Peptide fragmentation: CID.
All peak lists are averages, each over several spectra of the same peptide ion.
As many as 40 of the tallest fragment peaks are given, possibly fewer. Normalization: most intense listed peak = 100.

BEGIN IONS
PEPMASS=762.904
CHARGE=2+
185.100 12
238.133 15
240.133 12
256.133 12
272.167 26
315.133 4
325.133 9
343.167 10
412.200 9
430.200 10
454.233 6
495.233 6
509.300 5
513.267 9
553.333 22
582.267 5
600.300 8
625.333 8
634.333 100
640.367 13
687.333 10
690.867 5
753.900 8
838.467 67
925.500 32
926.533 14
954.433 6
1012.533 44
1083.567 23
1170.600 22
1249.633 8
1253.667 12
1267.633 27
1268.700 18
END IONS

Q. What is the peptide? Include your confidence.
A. GSIPSASSPTSPALPR (secure)

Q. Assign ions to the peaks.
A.
272.167: y2
553.333: y5
640.367: y6
838.467: y8
925.500: y9
1012.533: y10
1083.567: y11
1170.600: y12
1267.633: y13
634.333: y13(2+)
690.867: y14(2+)
513.267: b6
600.300: b7
687.333: b8
1253.667: b14
454.233: y9-H2O(2+)
1249.633: y13-H2O
625.333: y13-H2O(2+)
240.133: b3-H2O
495.233: b6-H2O
582.267: b7-H2O
954.433: b11-H2O
753.900: parent-H2O(2+)